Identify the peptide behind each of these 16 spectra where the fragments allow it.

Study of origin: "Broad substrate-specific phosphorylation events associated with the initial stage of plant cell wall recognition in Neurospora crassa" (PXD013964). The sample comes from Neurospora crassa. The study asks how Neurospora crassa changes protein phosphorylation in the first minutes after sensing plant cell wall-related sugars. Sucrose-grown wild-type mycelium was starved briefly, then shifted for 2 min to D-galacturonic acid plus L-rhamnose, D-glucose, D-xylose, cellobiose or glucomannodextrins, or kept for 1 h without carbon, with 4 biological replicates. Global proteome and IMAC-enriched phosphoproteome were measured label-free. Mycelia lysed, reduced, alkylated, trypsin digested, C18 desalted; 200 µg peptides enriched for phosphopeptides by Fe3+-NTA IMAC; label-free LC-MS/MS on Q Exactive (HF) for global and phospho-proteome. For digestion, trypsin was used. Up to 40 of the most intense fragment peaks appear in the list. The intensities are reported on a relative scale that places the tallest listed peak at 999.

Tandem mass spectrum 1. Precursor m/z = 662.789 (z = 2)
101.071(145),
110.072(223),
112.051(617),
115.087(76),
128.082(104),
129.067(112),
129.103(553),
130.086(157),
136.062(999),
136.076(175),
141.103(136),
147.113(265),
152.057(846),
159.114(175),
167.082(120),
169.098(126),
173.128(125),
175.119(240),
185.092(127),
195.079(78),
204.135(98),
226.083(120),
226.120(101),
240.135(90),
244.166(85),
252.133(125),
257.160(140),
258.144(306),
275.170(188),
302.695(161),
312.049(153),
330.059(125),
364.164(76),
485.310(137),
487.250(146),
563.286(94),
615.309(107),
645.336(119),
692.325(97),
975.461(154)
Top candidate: NSM(ox)PWESGSGAGK picked at isotope +1
Confidence: 99%
Formula: C54H82N16O21S
Cleavages seen: 6 of 12
Source protein: Uncharacterized protein (NCU02016, Q7SFL6)
Residues: 70-82
Neutral mass: 1323.563 Da (M+1 peak)
Order taken from the database: N1-M3, P4-W5, S7-G10
Ion assignments: 129.103 [y1-H2O]; 130.086 [y1-NH3]; 147.113 [y1]; 204.135 [y2]; 257.160 [y3-H2O]; 258.144 [y3-NH3]; 275.170 [y3]; 563.286 [y7]; 692.325 [y8]; 975.461 [y10]

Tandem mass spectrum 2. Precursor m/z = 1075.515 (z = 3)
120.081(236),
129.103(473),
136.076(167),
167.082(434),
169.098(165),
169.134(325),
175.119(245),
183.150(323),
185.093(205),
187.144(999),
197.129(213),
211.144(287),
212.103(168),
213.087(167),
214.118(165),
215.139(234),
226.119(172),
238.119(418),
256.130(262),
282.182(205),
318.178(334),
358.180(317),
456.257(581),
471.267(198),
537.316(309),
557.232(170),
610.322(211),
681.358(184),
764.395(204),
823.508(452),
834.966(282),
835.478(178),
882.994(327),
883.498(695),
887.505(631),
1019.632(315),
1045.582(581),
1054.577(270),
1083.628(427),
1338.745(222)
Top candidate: ESTSS(ph)PSAYPGSSPLAATNPSAPVPIM(ox)LVGNK picked at isotope +1
Confidence: 25%
Alternatives: ESTS(ph)SPSAYPGSSPLAATNPSAPVPIM(ox)LVGNK picked at isotope +1 (5%); ES(ph)TSSPSAYPGSSPLAATNPSAPVPIM(ox)LVGNK picked at isotope +1 (5%); ESTSSPS(ph)AYPGSSPLAATNPSAPVPIM(ox)LVGNK picked at isotope +1 (5%)
The peaks do not settle the modification site.
Neutral mass: 3223.523 Da (M+1 peak)
Ion assignments for the first candidate: 129.103 [y1-H2O]; 136.076 [immonium Y]; 318.178 [y3]; 823.508 [y8-CH4SO]; 887.505 [y8]; 1083.628 [y10]; 1338.745 [y13]

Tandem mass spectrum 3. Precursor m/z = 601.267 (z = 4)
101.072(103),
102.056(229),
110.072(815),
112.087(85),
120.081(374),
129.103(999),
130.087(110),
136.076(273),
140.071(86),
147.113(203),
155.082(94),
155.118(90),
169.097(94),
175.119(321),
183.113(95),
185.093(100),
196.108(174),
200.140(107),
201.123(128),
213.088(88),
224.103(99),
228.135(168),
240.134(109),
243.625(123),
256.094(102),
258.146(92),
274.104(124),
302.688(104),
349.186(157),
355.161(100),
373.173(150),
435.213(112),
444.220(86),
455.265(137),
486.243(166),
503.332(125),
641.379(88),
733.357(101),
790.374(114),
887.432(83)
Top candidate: ETDTSRPAKFS(ph)LGNDSEHSSR picked at isotope +1
Confidence: 15%
Alternatives: ETDTS(ph)RPAKFSLGNDSEHSSR picked at isotope +1 (15%); ETDTSRPAKFSLGNDS(ph)EHSSR picked at isotope +1 (10%); ET(ph)DTSRPAKFSLGNDSEHSSR picked at isotope +1 (10%)
The peaks do not settle the modification site.
Neutral mass: 2401.039 Da (M+1 peak)
Ion assignments for the first candidate: 102.056 [a1]; 110.072 [immonium H]; 112.087 [immonium R-NH3]; 120.081 [immonium F]; 175.119 [y1]; 213.088 [b2-H2O]; 243.625 [y4^2+]; 349.186 [y3]; 486.243 [y4]

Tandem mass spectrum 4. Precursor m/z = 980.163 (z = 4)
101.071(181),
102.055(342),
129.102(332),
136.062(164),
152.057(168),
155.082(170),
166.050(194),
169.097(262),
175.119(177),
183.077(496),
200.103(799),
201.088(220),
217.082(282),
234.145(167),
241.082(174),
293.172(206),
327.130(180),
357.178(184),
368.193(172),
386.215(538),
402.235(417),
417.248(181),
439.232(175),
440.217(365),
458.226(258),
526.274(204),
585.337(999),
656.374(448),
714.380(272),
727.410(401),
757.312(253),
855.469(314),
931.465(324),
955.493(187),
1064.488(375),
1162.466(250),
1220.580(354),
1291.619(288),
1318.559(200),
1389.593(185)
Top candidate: no reliable match
Neutral mass: 3916.623 Da

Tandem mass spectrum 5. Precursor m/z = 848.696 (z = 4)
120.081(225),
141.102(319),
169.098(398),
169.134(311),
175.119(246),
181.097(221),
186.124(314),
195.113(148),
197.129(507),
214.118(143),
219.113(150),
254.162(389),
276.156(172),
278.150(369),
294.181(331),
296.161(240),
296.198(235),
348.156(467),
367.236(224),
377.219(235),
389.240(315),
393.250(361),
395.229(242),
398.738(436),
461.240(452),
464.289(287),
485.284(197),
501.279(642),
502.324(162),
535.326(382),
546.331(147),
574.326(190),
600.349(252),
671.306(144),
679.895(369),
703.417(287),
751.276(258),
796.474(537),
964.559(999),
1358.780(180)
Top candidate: RPSSENPPS(ph)PTVPAPPVVAAPPTVPAPVVPASAR picked at isotope +2
Confidence: 40%
Alternatives: RPS(ph)SENPPSPTVPAPPVVAAPPTVPAPVVPASAR picked at isotope +2 (10%); RPSS(ph)ENPPSPTVPAPPVVAAPPTVPAPVVPASAR picked at isotope +2 (5%)
The peaks do not settle the modification site.
Neutral mass: 3390.755 Da (M+2 peak)
Ion assignments for the first candidate: 175.119 [y1]; 254.162 [b2]; 278.150 [internal PPT-H2O]; 294.181 [internal PPV]; 296.161 [internal PPT]; 296.198 [internal PVV]; 367.236 [internal PVVA]; 393.250 [internal PPVV]; 395.229 [internal PTVP]; 398.738 [y8^2+]; 464.289 [internal PPVVA]; 501.279 [y5]; 535.326 [internal PPVVAA]; 574.326 [y12-NH3^2+]; 600.349 [y6]; 671.306 [b6]; 679.895 [y14^2+]; 796.474 [y8]; 964.559 [y10]; 1358.780 [y14]

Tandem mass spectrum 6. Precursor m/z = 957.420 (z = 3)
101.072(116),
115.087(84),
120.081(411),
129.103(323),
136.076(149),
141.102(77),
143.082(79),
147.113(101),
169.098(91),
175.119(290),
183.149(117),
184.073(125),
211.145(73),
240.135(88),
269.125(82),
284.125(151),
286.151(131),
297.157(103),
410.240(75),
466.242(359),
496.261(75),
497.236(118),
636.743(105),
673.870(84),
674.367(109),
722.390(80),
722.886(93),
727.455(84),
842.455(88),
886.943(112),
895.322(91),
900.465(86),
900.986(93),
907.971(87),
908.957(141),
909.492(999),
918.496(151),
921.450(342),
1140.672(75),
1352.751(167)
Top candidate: S(ph)RNSSDSVSSNAAQYGSGIPADAAAMFK picked at isotope +1
Confidence: 20%
Alternatives: SRNSS(ph)DSVSSNAAQYGSGIPADAAAMFK picked at isotope +1 (10%); SRNS(ph)SDSVSSNAAQYGSGIPADAAAMFK picked at isotope +1 (10%); SRNSSDS(ph)VSSNAAQYGSGIPADAAAMFK picked at isotope +1 (5%)
The peaks do not settle the modification site.
Neutral mass: 2869.238 Da (M+1 peak)
Ion assignments for the first candidate: 101.072 [immonium Q]; 120.081 [immonium F]; 129.103 [y1-H2O]; 136.076 [immonium Y]; 147.113 [y1]; 284.125 [internal PAD]; 496.261 [y4]; 497.236 [internal PADAAA]; 636.743 [b12^2+]; 895.322 [b8-H2O]; 921.450 [y9]

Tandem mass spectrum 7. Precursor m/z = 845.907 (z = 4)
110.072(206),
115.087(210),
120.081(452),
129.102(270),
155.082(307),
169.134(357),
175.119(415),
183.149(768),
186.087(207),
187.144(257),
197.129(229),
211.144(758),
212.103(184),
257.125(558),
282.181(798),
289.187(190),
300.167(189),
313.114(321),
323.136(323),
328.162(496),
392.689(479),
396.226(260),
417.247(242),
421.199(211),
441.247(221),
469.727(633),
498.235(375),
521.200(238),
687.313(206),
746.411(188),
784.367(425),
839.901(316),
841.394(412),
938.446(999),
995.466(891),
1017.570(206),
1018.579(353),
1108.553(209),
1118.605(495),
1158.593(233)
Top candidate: EPNES(ph)PPPEAHPTFIAPVPLAIGPGPGSGSSHR picked at isotope +1
Confidence: 45%
Alternatives: EPNESPPPEAHPT(ph)FIAPVPLAIGPGPGSGSSHR picked at isotope +1 (10%)
The peaks do not settle the modification site.
Neutral mass: 3379.599 Da (M+1 peak)
Ion assignments for the first candidate: 110.072 [immonium H]; 120.081 [immonium F]; 155.082 [internal GP]; 169.134 [internal PV-CO]; 175.119 [y1]; 183.149 [internal PL-CO]; 197.129 [internal PV]; 211.144 [internal PL]; 212.103 [internal PN]; 282.181 [internal IAP]; 323.136 [b3-H2O]; 392.689 [y8^2+]; 421.199 [y9^2+]; 469.727 [y10^2+]; 498.235 [y11^2+]; 687.313 [y7]; 784.367 [y8]; 841.394 [y9]; 938.446 [y10]; 995.466 [y11]; 1108.553 [y12]

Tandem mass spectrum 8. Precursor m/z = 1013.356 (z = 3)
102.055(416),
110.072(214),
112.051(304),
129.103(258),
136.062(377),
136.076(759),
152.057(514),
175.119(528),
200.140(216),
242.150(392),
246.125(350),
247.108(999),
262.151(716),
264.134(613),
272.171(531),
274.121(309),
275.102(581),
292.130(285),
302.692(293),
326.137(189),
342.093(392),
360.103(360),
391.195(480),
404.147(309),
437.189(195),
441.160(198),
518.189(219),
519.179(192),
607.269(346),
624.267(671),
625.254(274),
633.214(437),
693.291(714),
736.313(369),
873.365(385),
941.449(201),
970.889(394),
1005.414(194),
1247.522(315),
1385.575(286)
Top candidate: QYEDDYPS(ph)DLDDSS(ph)PGGYHETDESR picked at isotope +1
Confidence: 35%
Alternatives: QYEDDYPSDLDDS(ph)S(ph)PGGYHETDESR picked at isotope +1 (20%); QYEDDYPS(ph)DLDDS(ph)SPGGYHETDESR picked at isotope +1 (15%); QYEDDY(ph)PSDLDDSS(ph)PGGYHETDESR picked at isotope +1 (10%)
The peaks do not settle the modification site.
Neutral mass: 3037.046 Da (M+1 peak)
Ion assignments for the first candidate: 102.055 [immonium E]; 110.072 [immonium H]; 136.076 [immonium Y]; 175.119 [y1]; 262.151 [y2]; 264.134 [a2]; 274.121 [b2-H2O]; 275.102 [b2-NH3]; 292.130 [b2]; 342.093 [internal EDD-H2O]; 360.103 [internal EDD]; 391.195 [y3]; 404.147 [b3-NH3]; 437.189 [y7^2+]; 518.189 [b4-H2O]; 519.179 [b4-NH3]; 607.269 [y5]; 624.267 [y11^2+]; 633.214 [b5-H2O]; 736.313 [y6]; 873.365 [y7]; 1247.522 [y11]

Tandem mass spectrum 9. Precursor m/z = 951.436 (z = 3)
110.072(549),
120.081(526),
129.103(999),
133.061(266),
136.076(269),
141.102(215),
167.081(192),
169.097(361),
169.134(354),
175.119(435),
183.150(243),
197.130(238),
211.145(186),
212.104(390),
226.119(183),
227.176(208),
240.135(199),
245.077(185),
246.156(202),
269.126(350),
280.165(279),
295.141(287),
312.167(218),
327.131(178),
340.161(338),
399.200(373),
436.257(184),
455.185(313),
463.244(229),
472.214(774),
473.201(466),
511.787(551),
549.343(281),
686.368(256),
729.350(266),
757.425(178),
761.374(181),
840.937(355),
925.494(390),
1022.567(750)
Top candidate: SGKGS(ph)PPSSVS(ph)PVSMHFPPAPTTPVSR picked at isotope +1
Confidence: 20%
Alternatives: S(ph)GKGSPPSSVS(ph)PVSMHFPPAPTTPVSR picked at isotope +1 (15%); SGKGS(ph)PPSSVSPVS(ph)MHFPPAPTTPVSR picked at isotope +1 (5%)
The peaks do not settle the modification site.
Neutral mass: 2851.286 Da (M+1 peak)
Ion assignments for the first candidate: 110.072 [immonium H]; 120.081 [immonium F]; 175.119 [y1]; 280.165 [y5^2+]; 312.167 [b4-H2O]; 399.200 [b5-H3PO4]; 511.787 [y10^2+]; 757.425 [y7]; 1022.567 [y10]

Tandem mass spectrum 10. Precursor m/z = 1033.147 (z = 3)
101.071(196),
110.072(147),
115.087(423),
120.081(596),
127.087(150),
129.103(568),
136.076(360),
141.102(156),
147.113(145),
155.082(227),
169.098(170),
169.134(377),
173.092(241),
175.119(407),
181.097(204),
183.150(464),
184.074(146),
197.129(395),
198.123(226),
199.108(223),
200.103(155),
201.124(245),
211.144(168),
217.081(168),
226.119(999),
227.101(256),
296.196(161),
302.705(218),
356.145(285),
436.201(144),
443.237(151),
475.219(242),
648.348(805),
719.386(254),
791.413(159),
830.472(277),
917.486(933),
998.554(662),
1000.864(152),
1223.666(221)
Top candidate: TDSAFLRPVLMSSASFS(ph)EGDPTAPTFQR picked at isotope +2
Confidence: 20%
Alternatives: TDS(ph)AFLRPVLMSSASFSEGDPTAPTFQR picked at isotope +2 (10%); TDSAFLRPVLMS(ph)SASFSEGDPTAPTFQR picked at isotope +2 (10%); TDSAFLRPVLMSSAS(ph)FSEGDPTAPTFQR picked at isotope +2 (10%)
The peaks do not settle the modification site.
Neutral mass: 3096.419 Da (M+2 peak)
Ion assignments for the first candidate: 101.071 [immonium Q]; 120.081 [immonium F]; 175.119 [y1]; 217.081 [b2]; 648.348 [y5]; 719.386 [y6]; 791.413 [b7]; 917.486 [y8]

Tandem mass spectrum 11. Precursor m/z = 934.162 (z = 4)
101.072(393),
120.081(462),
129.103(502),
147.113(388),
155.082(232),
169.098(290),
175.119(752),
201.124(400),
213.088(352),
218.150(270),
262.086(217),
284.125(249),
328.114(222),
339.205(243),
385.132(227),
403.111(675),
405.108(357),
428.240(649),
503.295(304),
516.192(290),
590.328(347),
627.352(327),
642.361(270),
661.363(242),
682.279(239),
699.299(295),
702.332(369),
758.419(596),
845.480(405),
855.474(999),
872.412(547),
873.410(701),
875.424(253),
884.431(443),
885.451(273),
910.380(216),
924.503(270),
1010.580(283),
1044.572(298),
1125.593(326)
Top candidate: QRTDTDPFGPDDS(ph)LTGSAILGGAQDNS(ph)PPASSLQR picked at isotope +2
Confidence: 10%
Alternatives: QRTDT(ph)DPFGPDDSLTGSAILGGAQDNS(ph)PPASSLQR picked at isotope +2 (10%); QRTDTDPFGPDDSLTGS(ph)AILGGAQDNS(ph)PPASSLQR picked at isotope +2 (10%); QRT(ph)DTDPFGPDDSLTGSAILGGAQDNS(ph)PPASSLQR picked at isotope +2 (5%)
The peaks do not settle the modification site.
Neutral mass: 3732.619 Da (M+2 peak)
Ion assignments for the first candidate: 101.072 [a1]; 120.081 [immonium F]; 175.119 [y1]; 328.114 [internal PDD]; 428.240 [y8^2+]; 503.295 [y4]; 590.328 [y5]; 661.363 [y6]; 758.419 [y7]; 855.474 [y8]

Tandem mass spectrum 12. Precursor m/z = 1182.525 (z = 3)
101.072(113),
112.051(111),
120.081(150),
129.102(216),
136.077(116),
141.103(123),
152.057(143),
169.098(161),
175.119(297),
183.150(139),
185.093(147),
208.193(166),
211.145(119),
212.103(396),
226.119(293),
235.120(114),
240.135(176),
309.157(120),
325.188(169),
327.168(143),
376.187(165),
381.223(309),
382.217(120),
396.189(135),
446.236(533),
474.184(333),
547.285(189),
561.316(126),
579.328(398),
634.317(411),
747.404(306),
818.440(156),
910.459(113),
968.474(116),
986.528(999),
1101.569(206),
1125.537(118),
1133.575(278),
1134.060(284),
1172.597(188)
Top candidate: LFDYSDDAPIPSSSDPQTS(ph)PTAADPAALSTPSSR picked at isotope +1
Confidence: 45%
Alternatives: LFDYS(ph)DDAPIPSSSDPQTSPTAADPAALSTPSSR picked at isotope +1 (15%); LFDYSDDAPIPSSSDPQT(ph)SPTAADPAALSTPSSR picked at isotope +1 (10%); LFDY(ph)SDDAPIPSSSDPQTSPTAADPAALSTPSSR picked at isotope +1 (5%)
The peaks do not settle the modification site.
Neutral mass: 3544.553 Da (M+1 peak)
Ion assignments for the first candidate: 101.072 [immonium Q]; 120.081 [immonium F]; 136.077 [immonium Y]; 141.103 [internal AP-CO]; 169.098 [internal AP]; 175.119 [y1]; 183.150 [internal PI-CO]; 185.093 [internal PS]; 211.145 [internal PI]; 226.119 [internal PQ]; 240.135 [internal PAA]; 309.157 [internal PQT-H2O]; 327.168 [internal PQT]; 376.187 [b3]; 446.236 [y4]; 474.184 [internal PSSSD]; 547.285 [y5]; 634.317 [y6]; 747.404 [y7]; 818.440 [y8]; 986.528 [y10]; 1101.569 [y11]; 1172.597 [y12]

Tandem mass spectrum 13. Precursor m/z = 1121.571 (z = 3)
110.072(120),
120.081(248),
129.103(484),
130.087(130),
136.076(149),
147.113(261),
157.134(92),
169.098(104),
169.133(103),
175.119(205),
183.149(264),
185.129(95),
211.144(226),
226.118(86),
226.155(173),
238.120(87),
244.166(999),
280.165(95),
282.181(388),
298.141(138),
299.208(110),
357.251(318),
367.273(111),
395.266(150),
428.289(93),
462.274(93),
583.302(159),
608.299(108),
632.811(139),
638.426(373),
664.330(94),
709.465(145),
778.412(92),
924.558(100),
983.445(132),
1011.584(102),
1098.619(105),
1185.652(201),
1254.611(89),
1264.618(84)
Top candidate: KAVYSDSYS(ph)PIALDSVVSTLSSSSQAPLALPK picked at isotope +1
Confidence: 70%
Alternatives: KAVYSDS(ph)YSPIALDSVVSTLSSSSQAPLALPK picked at isotope +1 (15%)
The peaks do not settle the modification site.
Source protein: Homoserine dehydrogenase (NCU03935, Q7RZC2)
Residues: 47-78
Neutral mass: 3361.691 Da (M+1 peak)
Ion assignments for the first candidate: 129.103 [y1-H2O]; 130.087 [y1-NH3]; 136.076 [immonium Y]; 147.113 [y1]; 157.134 [internal IA-CO]; 169.098 [internal AP]; 183.149 [internal PI-CO]; 185.129 [internal IA]; 211.144 [internal PI]; 226.155 [y2-H2O]; 244.166 [y2]; 282.181 [b3-NH3]; 299.208 [b3]; 357.251 [y3]; 395.266 [internal PIAL]; 428.289 [y4]; 462.274 [b4]; 632.811 [b12-H3PO4^2+]; 638.426 [y6]; 664.330 [b6]; 709.465 [y7]; 924.558 [y9]; 983.445 [b9-H3PO4]; 1011.584 [y10]; 1098.619 [y11]; 1185.652 [y12]; 1264.618 [b12-H3PO4]

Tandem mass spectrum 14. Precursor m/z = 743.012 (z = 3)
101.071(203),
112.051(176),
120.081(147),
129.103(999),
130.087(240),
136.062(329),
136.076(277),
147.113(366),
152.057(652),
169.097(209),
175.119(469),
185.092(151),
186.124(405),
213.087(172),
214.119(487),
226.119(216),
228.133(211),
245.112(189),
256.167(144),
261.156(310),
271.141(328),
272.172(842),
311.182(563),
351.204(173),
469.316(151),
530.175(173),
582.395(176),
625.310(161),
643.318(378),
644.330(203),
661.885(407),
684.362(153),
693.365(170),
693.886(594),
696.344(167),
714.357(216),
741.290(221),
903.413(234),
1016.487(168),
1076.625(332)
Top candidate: LKVQIPDDSDSGSAAGSASS(ph)PR picked at isotope +2
Confidence: 60%
Alternatives: LKVQIPDDSDSGSAAGSAS(ph)SPR picked at isotope +2 (15%); LKVQIPDDSDSGSAAGS(ph)ASSPR picked at isotope +2 (15%)
The peaks do not settle the modification site.
Source protein: MADS-box MEF2 type transcription factor MIG1 (NCU02558, Q7SHQ7)
Residues: 460-481
Neutral mass: 2226.014 Da (M+2 peak)
Ion assignments for the first candidate: 101.071 [immonium Q]; 175.119 [y1]; 272.172 [y2]; 469.316 [b4]; 530.175 [internal PDDSD]; 582.395 [b5]; 643.318 [y7-H3PO4]; 714.357 [y8-H3PO4]; 741.290 [y7]; 1016.487 [y12-H3PO4]

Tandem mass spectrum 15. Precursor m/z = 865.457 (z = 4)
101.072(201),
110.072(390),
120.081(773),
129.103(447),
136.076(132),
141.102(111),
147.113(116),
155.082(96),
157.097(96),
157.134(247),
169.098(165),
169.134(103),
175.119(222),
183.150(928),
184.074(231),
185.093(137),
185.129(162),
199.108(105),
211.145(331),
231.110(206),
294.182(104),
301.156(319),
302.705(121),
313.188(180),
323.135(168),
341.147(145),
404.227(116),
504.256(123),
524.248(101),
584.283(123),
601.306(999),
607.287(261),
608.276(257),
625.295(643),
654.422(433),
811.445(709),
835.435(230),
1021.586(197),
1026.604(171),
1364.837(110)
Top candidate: TPAGPSNPIPSSS(ph)PAFATPVHPLKPFQPPVLTK picked at isotope +1
Confidence: 30%
Alternatives: TPAGPSNPIPSSSPAFAT(ph)PVHPLKPFQPPVLTK picked at isotope +1 (15%); TPAGPSNPIPSS(ph)SPAFATPVHPLKPFQPPVLTK picked at isotope +1 (5%); TPAGPSNPIPS(ph)SSPAFATPVHPLKPFQPPVLTK picked at isotope +1 (5%)
The peaks do not settle the modification site.
Neutral mass: 3457.799 Da (M+1 peak)
Ion assignments for the first candidate: 101.072 [immonium Q]; 110.072 [immonium H]; 120.081 [immonium F]; 129.103 [y1-H2O]; 147.113 [y1]; 199.108 [b2]; 294.182 [internal PPV]; 524.248 [internal PAGPSN]; 607.287 [b7-H2O]; 608.276 [b7-NH3]; 625.295 [b7]; 654.422 [y6]; 835.435 [b9]; 1026.604 [y9]; 1364.837 [y12]

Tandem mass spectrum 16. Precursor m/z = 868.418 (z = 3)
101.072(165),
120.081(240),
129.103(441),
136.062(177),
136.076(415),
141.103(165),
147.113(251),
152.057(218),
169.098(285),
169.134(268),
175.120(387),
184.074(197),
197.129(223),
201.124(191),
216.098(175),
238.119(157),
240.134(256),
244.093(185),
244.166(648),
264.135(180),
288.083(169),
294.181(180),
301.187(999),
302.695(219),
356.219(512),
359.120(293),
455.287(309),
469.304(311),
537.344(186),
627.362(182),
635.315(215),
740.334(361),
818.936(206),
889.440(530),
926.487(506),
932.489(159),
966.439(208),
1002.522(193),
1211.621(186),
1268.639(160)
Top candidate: GSHATSGAAPS(ph)PAISNILPVTSESNR picked at isotope +2
Confidence: 40%
Alternatives: GSHATSGAAPSPAIS(ph)NILPVTSESNR picked at isotope +2 (20%)
The peaks do not settle the modification site.
Neutral mass: 2602.232 Da (M+2 peak)
Ion assignments for the first candidate: 175.120 [y1]; 740.334 [b9]; 889.440 [y8]; 1002.522 [y9]; 1211.621 [y11-H2O]